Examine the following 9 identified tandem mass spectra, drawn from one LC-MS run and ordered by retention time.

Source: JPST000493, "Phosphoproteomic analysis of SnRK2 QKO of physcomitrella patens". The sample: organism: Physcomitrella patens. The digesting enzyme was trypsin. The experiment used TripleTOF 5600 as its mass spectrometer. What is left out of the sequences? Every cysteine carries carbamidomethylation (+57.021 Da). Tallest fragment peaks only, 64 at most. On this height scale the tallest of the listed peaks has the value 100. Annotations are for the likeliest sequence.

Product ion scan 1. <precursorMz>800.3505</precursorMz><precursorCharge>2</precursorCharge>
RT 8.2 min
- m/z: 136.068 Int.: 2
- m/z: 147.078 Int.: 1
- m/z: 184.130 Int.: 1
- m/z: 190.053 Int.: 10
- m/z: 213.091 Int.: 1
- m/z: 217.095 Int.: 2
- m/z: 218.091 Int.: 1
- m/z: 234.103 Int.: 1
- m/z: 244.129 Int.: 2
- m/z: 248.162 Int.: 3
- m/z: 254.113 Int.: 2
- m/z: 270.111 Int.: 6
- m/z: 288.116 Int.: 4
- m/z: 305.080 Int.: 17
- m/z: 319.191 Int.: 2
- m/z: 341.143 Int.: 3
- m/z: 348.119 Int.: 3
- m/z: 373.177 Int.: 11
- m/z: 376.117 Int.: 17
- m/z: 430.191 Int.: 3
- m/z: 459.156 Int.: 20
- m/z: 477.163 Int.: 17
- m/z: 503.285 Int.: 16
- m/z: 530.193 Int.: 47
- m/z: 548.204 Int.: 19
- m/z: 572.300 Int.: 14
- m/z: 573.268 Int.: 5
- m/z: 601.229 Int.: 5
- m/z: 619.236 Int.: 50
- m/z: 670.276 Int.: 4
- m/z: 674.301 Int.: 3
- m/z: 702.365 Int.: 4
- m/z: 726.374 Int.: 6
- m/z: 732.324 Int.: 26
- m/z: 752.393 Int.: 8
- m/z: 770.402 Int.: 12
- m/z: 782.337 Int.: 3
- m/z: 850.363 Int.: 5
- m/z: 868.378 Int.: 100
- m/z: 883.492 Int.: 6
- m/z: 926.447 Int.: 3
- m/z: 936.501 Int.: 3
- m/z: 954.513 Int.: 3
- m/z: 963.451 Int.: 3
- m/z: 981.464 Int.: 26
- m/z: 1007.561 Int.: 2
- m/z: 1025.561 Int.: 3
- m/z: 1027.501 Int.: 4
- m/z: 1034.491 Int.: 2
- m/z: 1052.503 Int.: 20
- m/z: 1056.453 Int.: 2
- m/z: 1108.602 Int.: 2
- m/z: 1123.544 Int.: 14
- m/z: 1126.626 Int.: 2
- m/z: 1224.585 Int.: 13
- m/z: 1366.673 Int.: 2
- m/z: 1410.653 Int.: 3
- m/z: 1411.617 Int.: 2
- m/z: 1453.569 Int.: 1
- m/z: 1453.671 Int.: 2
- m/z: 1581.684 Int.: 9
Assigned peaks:
- 248.16: y2
- 503.29: y5
- 670.28: y6
- 868.38: y8
- 981.46: y9
- 1052.50: y10
- 1123.54: y11
- 1224.59: y12
- 1410.65: y14
- 190.05: b1
- 305.08: b2
- 376.12: b3
- 477.16: b4
- 548.20: b5
- 619.24: b6
- 732.32: b7
- 1453.57: b14
- 572.30: y6-H3PO4
- 770.40: y8-H3PO4
- 850.36: y8-H2O
- 883.49: y9-H3PO4
- 963.45: y9-H2O
- 954.51: y10-H3PO4
- 1034.49: y10-H2O
- 1025.56: y11-H3PO4
- 1126.63: y12-H3PO4
- 459.16: b4-H2O
- 530.19: b5-H2O
- 601.23: b6-H2O
- 348.12: a3
- 244.13: ATA internal
- 288.12: DAT internal
Best hit: (+42.01)-M(+15.99)DATAALPTS(+79.97)PSATK
Confidence in the match: almost certain, 98%
Could also be: none close
Elemental formula: C63H107N16O28PS
Share of listed intensity explained: 83%
Residues whose order the peaks leave open: P8-T9, P11-A13

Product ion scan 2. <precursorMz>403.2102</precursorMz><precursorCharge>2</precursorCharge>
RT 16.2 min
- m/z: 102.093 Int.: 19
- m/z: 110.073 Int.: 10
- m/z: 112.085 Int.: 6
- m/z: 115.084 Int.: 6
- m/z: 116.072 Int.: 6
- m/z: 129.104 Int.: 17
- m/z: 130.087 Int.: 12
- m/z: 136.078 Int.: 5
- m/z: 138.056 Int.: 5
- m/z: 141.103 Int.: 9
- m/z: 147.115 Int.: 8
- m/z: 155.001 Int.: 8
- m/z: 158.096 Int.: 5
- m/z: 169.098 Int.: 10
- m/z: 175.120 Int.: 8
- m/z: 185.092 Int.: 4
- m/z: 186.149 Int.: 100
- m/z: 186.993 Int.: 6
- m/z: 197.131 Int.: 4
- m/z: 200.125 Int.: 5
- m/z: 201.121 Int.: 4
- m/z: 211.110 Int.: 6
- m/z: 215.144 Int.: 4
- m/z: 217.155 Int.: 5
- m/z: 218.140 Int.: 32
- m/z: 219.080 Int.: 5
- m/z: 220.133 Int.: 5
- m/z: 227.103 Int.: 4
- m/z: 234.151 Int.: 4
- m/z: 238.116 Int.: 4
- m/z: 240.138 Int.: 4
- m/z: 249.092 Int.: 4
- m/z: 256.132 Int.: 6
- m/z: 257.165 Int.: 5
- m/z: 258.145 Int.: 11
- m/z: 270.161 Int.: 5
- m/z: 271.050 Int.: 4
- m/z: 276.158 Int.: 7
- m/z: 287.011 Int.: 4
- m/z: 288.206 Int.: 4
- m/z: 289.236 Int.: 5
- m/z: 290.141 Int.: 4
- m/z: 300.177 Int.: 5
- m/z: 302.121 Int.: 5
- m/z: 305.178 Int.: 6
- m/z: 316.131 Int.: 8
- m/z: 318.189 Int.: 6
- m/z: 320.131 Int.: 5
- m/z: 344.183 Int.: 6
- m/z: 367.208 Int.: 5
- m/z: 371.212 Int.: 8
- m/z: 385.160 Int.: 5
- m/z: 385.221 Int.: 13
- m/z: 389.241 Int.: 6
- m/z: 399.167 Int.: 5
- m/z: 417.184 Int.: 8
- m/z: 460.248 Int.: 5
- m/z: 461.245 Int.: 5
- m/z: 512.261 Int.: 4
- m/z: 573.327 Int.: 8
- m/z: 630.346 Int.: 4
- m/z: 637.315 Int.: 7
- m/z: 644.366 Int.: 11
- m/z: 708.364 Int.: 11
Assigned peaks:
- 147.12: y1
- 276.16: y2
- 389.24: y3
- 637.32: y5
- 708.36: y6
- 169.10: b2
- 316.13: b3
- 417.18: b4
- 129.10: y1-H2O
- 130.09: y1-NH3
- 258.15: y2-H2O
- 573.33: y5-CH4SO
- 644.37: y6-CH4SO
- 399.17: b4-H2O
- 512.26: b5-H2O
- 141.10: a2
- 371.21: precursor-CH4SO++
Best hit: PAM(+15.99)TIEK
Confidence in the match: highly likely, 85%
Could also be: none close
Elemental formula: C34H60N8O12S
Share of listed intensity explained: 28%
Residues whose order the peaks leave open: none

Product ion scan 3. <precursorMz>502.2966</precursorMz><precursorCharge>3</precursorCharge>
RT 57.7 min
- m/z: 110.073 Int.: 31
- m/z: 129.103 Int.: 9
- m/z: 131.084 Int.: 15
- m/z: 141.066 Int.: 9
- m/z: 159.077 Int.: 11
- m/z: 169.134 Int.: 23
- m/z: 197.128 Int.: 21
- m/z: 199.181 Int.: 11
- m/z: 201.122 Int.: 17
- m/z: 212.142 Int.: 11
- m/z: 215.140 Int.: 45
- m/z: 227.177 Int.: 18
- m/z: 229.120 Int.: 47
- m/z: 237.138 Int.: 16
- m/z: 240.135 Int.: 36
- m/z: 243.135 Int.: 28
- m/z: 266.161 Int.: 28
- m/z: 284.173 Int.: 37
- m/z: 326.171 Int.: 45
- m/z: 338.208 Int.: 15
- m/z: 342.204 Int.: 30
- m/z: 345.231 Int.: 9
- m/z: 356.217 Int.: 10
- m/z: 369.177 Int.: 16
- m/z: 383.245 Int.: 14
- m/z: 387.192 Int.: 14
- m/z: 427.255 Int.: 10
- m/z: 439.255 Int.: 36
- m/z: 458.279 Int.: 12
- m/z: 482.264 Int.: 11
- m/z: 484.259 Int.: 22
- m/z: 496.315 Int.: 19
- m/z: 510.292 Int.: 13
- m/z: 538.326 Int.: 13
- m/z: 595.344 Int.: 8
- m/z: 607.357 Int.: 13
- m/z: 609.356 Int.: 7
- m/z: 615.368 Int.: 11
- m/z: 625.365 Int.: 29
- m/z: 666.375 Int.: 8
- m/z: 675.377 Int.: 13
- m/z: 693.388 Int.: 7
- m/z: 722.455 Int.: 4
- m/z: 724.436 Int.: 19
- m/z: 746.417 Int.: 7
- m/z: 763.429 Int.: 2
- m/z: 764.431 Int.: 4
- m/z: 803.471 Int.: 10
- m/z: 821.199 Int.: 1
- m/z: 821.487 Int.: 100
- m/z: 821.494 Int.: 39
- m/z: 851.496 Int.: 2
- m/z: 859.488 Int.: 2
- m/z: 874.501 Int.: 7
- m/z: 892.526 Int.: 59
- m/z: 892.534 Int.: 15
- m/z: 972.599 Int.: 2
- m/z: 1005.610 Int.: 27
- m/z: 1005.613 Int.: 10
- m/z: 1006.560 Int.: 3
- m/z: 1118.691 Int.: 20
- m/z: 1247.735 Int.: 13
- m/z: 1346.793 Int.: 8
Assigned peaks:
- 284.17: y2
- 383.25: y3
- 496.32: y4
- 625.37: y5
- 724.44: y6
- 821.49: y7
- 892.53: y8
- 1005.61: y9
- 1118.69: y10
- 1247.74: y11
- 1346.79: y12
- 159.08: b2
- 387.19: b4
- 129.10: y1-H2O
- 266.16: y2-H2O
- 607.36: y5-H2O
- 803.47: y7-H2O
- 874.50: y8-H2O
- 615.37: y11-H2O++
- 141.07: b2-H2O
- 240.14: b3-H2O
- 369.18: b4-H2O
- 482.26: b5-H2O
- 595.34: b6-H2O
- 666.38: b7-H2O
- 763.43: b8-H2O
- 131.08: a2
- 169.13: PV-CO internal
- 197.13: PV internal
- 199.18: II-CO internal
- 201.12: TV internal
- 215.14: EI-CO internal
- 227.18: II internal
- 229.12: VE internal
- 243.14: EI internal
- 326.17: PVE internal
- 338.21: EII-H2O internal
- 342.20: VEI internal
- 356.22: EII internal
- 427.26: EIIA internal
- 439.26: PVEL internal
- 538.33: PVELV internal
- 110.07: imm(H)
Best hit: GTVEIIAPVELVHK
Confidence in the match: almost certain, 99%
Could also be: none close
Elemental formula: C69H117N17O20
Share of listed intensity explained: 83%
Residues whose order the peaks leave open: G1-T2, H13-K14

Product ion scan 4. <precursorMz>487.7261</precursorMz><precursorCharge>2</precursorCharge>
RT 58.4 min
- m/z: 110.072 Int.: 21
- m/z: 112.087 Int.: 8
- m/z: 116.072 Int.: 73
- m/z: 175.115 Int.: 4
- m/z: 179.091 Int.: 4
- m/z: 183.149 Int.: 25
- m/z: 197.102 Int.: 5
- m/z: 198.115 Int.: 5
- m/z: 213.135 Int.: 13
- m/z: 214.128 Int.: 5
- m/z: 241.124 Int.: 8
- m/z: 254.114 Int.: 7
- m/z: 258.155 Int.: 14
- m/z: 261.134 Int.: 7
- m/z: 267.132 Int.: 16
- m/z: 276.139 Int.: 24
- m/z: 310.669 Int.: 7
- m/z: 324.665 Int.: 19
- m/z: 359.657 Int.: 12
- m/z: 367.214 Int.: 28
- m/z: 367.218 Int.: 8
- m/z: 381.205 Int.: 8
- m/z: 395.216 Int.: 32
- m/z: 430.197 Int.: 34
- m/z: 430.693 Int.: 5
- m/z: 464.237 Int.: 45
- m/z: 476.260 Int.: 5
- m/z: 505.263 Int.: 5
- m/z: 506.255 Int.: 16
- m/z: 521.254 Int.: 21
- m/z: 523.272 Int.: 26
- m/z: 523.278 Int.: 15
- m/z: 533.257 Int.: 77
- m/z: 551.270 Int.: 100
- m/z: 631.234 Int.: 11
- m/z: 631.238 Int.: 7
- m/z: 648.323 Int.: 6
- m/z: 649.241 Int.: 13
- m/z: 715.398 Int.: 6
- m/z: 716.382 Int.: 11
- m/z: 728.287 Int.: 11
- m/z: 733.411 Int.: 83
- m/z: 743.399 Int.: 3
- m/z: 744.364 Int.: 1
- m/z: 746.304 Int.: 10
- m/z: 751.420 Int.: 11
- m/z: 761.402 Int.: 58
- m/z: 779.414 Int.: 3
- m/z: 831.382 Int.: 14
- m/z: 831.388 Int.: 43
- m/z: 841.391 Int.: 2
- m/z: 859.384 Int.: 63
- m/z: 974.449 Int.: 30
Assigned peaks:
- 116.07: y1
- 258.16: b2
- 395.22: b3
- 649.24: b5
- 746.30: b6
- 859.38: b7
- 430.20: b7++
- 464.24: b4-H3PO4
- 551.27: b5-H3PO4
- 631.23: b5-H2O
- 276.14: b5-H3PO4++
- 648.32: b6-H3PO4
- 728.29: b6-H2O
- 324.67: b6-H3PO4++
- 761.40: b7-H3PO4
- 381.21: b7-H3PO4++
- 367.22: a3
- 831.39: a7
- 974.45: precursor
- 110.07: imm(H)
- 112.09: imm(R-NH3)
Best hit: RTHS(+79.97)SPIP
Confidence in the match: highly likely, 85%
Could also be: RTHSS(+79.97)PIP [less likely, 15%]
The fragments leave the site open.
Elemental formula: C38H64N13O15P
Share of listed intensity explained: 58%
Residues whose order the peaks leave open: R1-T2, S4-S5

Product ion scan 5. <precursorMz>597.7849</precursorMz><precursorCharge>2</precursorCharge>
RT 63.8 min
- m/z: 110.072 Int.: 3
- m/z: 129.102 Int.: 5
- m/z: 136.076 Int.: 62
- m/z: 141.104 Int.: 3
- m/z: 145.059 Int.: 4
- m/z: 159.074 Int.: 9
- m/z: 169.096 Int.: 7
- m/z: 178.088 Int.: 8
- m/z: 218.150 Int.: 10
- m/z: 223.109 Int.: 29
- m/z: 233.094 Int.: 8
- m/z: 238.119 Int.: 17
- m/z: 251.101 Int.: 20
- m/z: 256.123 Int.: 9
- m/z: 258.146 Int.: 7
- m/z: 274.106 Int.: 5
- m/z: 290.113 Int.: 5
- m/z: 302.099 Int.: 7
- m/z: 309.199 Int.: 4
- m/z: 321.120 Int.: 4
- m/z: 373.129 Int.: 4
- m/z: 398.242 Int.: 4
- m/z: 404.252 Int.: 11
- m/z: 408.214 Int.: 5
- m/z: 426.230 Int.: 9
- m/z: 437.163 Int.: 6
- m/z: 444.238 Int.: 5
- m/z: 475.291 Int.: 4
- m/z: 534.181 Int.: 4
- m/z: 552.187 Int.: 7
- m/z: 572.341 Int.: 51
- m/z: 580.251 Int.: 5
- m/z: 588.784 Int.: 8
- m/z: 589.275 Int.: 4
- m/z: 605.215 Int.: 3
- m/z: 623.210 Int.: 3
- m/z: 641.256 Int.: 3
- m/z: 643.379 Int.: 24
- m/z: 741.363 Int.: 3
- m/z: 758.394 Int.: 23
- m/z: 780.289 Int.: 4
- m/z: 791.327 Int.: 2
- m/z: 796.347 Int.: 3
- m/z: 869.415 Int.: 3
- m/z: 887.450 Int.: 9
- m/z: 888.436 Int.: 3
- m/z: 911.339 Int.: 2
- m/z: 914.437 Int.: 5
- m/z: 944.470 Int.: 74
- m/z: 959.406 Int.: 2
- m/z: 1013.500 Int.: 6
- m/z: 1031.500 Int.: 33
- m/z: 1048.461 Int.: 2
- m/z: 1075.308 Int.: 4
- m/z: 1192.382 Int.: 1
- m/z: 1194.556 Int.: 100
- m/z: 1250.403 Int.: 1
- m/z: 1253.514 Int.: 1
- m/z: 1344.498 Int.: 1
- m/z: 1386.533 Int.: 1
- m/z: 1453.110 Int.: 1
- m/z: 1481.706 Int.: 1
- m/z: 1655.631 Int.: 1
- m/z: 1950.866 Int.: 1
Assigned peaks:
- 218.15: y2
- 404.25: y4
- 475.29: y5
- 572.34: y6
- 643.38: y7
- 758.39: y8
- 887.45: y9
- 944.47: y10
- 1031.50: y11
- 251.10: b2
- 437.16: b4
- 552.19: b5
- 791.33: b8
- 1048.46: b11
- 129.10: y1-H2O
- 1013.50: y11-H2O
- 233.09: b2-H2O
- 290.11: b3-H2O
- 534.18: b5-H2O
- 605.22: b6-H2O
- 959.41: b10-H2O
- 223.11: a2
- 588.78: precursor-H2O++
- 589.28: precursor-NH3++
- 141.10: AP-CO internal
- 145.06: SG internal
- 169.10: AP internal
- 258.15: ASV internal
- 274.11: SGE internal
- 302.10: GED internal
- 136.08: imm(Y)
Best hit: YSGEDAPASVAK
Confidence in the match: almost certain, 99%
Could also be: none close
Elemental formula: C51H79N13O20
Share of listed intensity explained: 66%
Residues whose order the peaks leave open: S9-V10

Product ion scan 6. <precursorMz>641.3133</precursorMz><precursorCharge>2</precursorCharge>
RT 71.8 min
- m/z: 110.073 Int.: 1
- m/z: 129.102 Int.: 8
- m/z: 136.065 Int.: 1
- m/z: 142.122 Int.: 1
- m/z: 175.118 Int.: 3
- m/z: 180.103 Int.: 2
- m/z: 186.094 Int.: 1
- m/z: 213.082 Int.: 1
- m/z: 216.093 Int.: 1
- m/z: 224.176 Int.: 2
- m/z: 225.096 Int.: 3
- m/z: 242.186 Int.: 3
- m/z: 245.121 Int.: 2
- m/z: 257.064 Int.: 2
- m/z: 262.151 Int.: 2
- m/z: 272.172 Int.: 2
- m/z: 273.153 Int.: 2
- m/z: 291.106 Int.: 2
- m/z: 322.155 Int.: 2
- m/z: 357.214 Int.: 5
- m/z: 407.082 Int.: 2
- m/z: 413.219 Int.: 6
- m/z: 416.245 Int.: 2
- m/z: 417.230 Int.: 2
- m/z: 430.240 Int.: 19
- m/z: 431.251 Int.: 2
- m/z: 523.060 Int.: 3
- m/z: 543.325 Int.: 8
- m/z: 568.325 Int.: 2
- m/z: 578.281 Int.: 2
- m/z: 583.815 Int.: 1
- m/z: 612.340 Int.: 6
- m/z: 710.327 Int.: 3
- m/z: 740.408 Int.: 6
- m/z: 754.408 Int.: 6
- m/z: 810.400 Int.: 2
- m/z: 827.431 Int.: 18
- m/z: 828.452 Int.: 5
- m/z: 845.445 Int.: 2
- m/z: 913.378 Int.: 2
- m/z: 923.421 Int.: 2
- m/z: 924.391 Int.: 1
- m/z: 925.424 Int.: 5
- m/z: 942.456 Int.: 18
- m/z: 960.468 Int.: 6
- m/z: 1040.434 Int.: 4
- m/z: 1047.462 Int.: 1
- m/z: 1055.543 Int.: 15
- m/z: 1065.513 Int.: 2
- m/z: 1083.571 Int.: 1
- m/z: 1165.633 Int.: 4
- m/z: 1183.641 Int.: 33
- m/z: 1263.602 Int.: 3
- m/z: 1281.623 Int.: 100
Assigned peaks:
- 175.12: y1
- 262.15: y2
- 430.24: y4
- 543.33: y5
- 710.33: y6
- 925.42: y8
- 1040.43: y9
- 242.19: b2
- 357.21: b3
- 245.12: y2-NH3
- 413.22: y4-NH3
- 612.34: y6-H3PO4
- 740.41: y7-H3PO4
- 827.43: y8-H3PO4
- 942.46: y9-H3PO4
- 1055.54: y10-H3PO4
- 224.18: b2-H2O
- 754.41: b7-H3PO4
- 1281.62: precursor
Best hit: KLDSQS(+79.97)LPASR
Confidence in the match: almost certain, 99%
Could also be: none close
Elemental formula: C50H89N16O21P
Share of listed intensity explained: 68%
Residues whose order the peaks leave open: K1-L2, S4-Q5, P8-A9

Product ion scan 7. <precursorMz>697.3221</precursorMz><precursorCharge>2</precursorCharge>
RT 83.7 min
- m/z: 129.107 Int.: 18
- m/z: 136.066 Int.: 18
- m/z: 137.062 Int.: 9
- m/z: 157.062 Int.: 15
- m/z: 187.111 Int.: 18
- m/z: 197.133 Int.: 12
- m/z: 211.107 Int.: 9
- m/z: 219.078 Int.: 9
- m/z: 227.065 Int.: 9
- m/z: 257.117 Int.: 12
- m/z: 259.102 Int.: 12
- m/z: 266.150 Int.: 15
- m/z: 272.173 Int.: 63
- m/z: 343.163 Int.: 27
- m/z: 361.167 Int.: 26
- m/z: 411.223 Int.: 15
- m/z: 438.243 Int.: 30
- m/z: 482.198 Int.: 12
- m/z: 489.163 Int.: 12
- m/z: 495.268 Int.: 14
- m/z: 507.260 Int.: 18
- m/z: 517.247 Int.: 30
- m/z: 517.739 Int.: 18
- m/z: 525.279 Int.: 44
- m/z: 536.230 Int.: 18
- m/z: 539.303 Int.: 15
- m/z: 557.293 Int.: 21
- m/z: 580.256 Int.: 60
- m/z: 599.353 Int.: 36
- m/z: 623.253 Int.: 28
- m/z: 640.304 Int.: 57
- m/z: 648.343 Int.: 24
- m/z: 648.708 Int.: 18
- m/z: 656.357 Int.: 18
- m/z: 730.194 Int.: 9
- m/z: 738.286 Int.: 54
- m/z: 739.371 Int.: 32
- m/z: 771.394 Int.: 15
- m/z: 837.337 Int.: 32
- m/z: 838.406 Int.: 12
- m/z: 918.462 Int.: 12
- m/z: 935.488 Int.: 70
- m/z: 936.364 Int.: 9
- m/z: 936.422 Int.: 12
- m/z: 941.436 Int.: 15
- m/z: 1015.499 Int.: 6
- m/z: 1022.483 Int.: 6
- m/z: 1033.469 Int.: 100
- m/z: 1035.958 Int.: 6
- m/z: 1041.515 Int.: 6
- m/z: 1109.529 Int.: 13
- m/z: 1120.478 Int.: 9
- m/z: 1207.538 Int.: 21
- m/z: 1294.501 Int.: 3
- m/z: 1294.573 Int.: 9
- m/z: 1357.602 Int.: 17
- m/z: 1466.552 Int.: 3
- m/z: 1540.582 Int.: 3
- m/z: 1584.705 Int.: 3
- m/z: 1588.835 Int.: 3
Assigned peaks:
- 272.17: y2
- 536.23: y4
- 623.25: y5
- 738.29: y6
- 837.34: y7
- 936.42: y8
- 1033.47: y9
- 517.25: y9++
- 1207.54: y11
- 1294.57: y12
- 361.17: b4
- 557.29: b6
- 656.36: b7
- 771.39: b8
- 438.24: y4-H3PO4
- 525.28: y5-H3PO4
- 640.30: y6-H3PO4
- 739.37: y7-H3PO4
- 935.49: y9-H3PO4
- 343.16: b4-H2O
- 648.34: precursor-H3PO4++
- 411.22: PVVD internal
Best hit: VSSSPVVDSPS(+79.97)PR
Confidence in the match: almost certain, 99%
Could also be: none close
Elemental formula: C55H93N16O24P
Share of listed intensity explained: 60%
Residues whose order the peaks leave open: P10-S11, P12-R13

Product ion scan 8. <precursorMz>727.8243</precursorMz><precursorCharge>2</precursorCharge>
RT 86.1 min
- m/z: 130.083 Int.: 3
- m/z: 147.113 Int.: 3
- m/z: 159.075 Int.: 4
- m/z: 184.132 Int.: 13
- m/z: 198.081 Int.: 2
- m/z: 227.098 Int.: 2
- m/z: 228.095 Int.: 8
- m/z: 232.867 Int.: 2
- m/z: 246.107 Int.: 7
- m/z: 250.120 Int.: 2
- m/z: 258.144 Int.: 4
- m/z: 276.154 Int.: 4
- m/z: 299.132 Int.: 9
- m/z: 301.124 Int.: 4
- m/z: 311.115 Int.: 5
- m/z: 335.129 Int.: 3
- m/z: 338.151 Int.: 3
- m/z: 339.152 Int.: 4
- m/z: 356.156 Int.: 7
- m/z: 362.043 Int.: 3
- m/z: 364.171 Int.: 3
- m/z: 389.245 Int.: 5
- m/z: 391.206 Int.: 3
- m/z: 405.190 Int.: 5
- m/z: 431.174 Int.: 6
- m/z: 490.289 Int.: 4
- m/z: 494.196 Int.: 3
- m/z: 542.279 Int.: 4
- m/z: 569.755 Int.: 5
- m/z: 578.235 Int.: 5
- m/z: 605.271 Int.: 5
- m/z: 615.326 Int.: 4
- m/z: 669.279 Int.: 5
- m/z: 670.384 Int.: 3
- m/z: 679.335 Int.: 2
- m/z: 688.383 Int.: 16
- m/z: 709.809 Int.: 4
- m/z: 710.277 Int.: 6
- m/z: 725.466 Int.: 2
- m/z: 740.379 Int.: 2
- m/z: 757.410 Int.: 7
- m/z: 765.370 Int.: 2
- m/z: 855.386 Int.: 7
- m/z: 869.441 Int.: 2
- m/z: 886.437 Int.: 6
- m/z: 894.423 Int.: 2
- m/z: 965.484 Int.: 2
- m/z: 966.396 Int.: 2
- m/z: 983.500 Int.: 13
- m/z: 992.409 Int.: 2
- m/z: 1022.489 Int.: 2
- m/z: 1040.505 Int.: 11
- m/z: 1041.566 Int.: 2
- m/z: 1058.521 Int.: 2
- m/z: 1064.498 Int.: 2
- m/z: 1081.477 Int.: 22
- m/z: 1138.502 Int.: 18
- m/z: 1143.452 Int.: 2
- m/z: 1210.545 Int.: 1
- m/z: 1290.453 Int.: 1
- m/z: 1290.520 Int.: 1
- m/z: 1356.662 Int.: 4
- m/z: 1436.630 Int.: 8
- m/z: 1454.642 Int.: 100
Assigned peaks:
- 147.11: y1
- 276.15: y2
- 389.25: y3
- 490.29: y4
- 688.38: y6
- 855.39: y7
- 1081.48: y9
- 1138.50: y10
- 569.76: y10++
- 605.27: y11++
- 159.08: b2
- 246.11: b3
- 258.14: y2-H2O
- 670.38: y6-H2O
- 757.41: y7-H3PO4
- 886.44: y8-H3PO4
- 983.50: y9-H3PO4
- 1040.51: y10-H3PO4
- 228.10: b3-H2O
- 299.13: b4-H2O
- 356.16: b5-H2O
- 669.28: b8-H3PO4
- 1210.55: b13-H3PO4
- 1290.52: b13-H2O
- 1454.64: precursor
- 542.28: PTTLE internal
Best hit: TGSAGPES(+79.97)PTTLEK
Confidence in the match: almost certain, 99%
Could also be: none close
Elemental formula: C57H96N15O27P
Share of listed intensity explained: 69%
Residues whose order the peaks leave open: T1-G2, P6-E7, P9-T10

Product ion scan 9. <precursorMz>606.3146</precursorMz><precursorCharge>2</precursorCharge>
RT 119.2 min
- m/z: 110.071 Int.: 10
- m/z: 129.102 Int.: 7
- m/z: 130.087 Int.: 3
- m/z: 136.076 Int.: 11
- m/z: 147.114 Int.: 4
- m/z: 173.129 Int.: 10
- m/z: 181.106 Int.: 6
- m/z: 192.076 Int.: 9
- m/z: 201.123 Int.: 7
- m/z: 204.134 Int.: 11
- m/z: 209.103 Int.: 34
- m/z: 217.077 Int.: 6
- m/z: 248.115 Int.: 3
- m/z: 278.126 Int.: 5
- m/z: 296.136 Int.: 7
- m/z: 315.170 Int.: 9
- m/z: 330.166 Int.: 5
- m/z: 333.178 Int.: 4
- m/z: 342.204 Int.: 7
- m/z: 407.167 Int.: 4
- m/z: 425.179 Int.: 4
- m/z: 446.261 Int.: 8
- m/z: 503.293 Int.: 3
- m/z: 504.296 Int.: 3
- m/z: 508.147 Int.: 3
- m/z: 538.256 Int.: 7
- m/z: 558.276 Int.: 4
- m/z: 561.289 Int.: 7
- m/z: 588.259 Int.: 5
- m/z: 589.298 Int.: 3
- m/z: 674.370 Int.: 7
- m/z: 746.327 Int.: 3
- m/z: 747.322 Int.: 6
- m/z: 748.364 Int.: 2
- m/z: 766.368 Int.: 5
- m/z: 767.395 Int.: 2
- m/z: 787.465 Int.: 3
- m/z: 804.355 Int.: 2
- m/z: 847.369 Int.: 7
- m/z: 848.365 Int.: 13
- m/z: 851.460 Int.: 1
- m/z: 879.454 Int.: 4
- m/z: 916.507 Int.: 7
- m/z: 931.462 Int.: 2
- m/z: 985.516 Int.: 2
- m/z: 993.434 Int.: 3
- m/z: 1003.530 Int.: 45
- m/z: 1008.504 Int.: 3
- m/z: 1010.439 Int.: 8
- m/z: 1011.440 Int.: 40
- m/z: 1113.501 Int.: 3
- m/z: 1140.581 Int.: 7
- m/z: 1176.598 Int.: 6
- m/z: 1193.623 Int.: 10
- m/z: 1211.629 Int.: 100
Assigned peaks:
- 147.11: y1
- 204.13: y2
- 333.18: y3
- 446.26: y4
- 561.29: y5
- 674.37: y6
- 787.47: y7
- 916.51: y8
- 1003.53: y9
- 1140.58: y10
- 209.10: b2
- 296.14: b3
- 425.18: b4
- 538.26: b5
- 766.37: b7
- 879.45: b8
- 1008.50: b9
- 129.10: y1-H2O
- 130.09: y1-NH3
- 315.17: y3-H2O
- 985.52: y9-H2O
- 278.13: b3-H2O
- 407.17: b4-H2O
- 748.36: b7-H2O
- 181.11: a2
- 851.46: a8
- 1211.63: precursor
- 330.17: SEI internal
- 342.20: ILD internal
- 110.07: imm(H)
Best hit: AHSEILDLEGK
Confidence in the match: almost certain, 99%
Could also be: none close
Elemental formula: C52H86N14O19
Share of listed intensity explained: 65%
Residues whose order the peaks leave open: none